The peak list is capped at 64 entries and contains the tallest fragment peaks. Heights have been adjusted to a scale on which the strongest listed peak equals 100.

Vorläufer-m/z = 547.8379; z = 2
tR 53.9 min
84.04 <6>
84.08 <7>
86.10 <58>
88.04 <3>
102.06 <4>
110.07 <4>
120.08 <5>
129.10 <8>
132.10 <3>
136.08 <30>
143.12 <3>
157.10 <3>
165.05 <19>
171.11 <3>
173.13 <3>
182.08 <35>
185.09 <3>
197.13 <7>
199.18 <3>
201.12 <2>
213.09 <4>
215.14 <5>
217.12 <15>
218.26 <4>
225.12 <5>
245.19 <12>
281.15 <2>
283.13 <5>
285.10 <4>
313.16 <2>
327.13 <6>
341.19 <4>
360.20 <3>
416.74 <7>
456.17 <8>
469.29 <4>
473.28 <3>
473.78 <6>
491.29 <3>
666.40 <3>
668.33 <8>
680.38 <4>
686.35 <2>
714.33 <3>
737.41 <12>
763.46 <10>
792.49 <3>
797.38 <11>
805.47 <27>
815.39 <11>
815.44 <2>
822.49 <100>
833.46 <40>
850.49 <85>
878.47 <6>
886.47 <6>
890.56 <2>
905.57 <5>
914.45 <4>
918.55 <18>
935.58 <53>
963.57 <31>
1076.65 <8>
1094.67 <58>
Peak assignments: 822.49 is a8; 850.49 is b8; 1094.67 is precursor; 86.10 is immonium L/I; 935.58 is a9; 833.46 is b8-NH3; 963.57 is b9; 737.41 is b7; 245.19 is y2; 416.74 is b8-H2O^2+; 84.08 is immonium K-NH3; 473.78 is b9-NH3^2+; 469.29 is b4; 680.38 is b6; 341.19 is b3; 157.10 is a2; 473.28 is b9-H2O^2+; 185.09 is b2; 360.20 is b7-H2O^2+; 132.10 is y1
Suggested sequence: SPRKPNGIIL, confident
Modified residues: none
Molecular formula: C49H87N15O13
Mass error: +0.4 ppm
Explained intensity: 60%
Backbone bonds with an ion: 7 of 9
Protein: Usherin (USH2A, O75445)
Position in protein: 3132-3141
Taxon: Homo sapiens
Order taken from the database: S1-P2, P5-N6

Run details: In terms of species, the sample is from Homo sapiens. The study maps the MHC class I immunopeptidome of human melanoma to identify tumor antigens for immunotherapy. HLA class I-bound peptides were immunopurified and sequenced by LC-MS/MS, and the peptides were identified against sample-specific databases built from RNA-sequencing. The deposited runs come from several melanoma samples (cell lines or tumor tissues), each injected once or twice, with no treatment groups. The peptides were measured without protease digestion. Acquisition instrument: orbitrap.